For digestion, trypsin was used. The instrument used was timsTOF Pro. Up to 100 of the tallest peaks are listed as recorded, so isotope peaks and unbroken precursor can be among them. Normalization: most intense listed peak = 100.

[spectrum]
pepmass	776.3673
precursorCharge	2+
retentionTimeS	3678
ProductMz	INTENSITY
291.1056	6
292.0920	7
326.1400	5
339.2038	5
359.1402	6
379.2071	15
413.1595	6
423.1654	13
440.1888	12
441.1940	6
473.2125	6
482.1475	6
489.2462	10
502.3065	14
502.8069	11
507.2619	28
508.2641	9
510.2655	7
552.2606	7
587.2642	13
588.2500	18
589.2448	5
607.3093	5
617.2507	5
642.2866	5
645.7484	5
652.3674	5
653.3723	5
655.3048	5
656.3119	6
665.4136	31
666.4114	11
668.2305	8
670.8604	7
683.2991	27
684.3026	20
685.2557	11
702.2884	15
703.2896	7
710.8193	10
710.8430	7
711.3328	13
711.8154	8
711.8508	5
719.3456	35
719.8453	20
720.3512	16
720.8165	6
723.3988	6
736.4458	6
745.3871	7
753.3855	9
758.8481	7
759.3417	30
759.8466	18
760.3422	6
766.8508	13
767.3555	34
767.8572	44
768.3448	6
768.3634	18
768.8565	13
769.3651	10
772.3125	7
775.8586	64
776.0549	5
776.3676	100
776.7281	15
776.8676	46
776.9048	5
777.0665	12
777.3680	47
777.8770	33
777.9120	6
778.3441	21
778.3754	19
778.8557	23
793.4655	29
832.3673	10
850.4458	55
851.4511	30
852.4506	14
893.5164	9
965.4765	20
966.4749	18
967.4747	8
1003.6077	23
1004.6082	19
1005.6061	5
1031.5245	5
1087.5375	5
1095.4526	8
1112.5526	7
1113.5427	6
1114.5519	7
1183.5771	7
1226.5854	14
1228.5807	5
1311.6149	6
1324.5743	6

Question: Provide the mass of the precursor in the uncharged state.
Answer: (m/z − 1.00728) × 2 = 1550.720 Da.

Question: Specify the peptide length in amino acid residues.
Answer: Residue count: 13.

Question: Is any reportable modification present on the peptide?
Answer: Nope.

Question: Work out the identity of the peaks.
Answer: 379.2071 y3, 507.2619 y4, 753.3855 y6, 850.4458 y7, 965.4765 y8, 1112.5526 y9, 1226.5854 y10, 719.3456 y12²⁺, 326.1400 b3, 440.1888 b4, 587.2642 b5, 702.2884 b6, 489.2462 y4-H2O, 710.8430 y12-NH3²⁺, 423.1654 b4-NH3, 685.2557 b6-NH3, 767.3555 precursor-H2O²⁺, 767.8572 precursor-NH3²⁺, 776.3676 precursor²⁺, 473.2125 int PNNF, 441.1940 b4 13C, 508.2641 y4 13C, 703.2896 b6 13C, 719.8453 y12²⁺ 13C, 720.3512 y12²⁺ 13C2, 768.3634 precursor-NH3²⁺ 13C, 776.8676 precursor²⁺ 13C, 777.3680 precursor²⁺ 13C2, 851.4511 y7 13C, 852.4506 y7 13C2, 966.4749 y8 13C, 967.4747 y8 13C2

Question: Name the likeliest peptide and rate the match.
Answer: NPNNFDPFVQMTK
Assignment confidence: 0.99
Not ruled out: n/a

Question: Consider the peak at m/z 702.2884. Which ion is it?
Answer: Peak at m/z 702.2884, assigned b6: the first 6 residues (NPNNFD), charge 1+.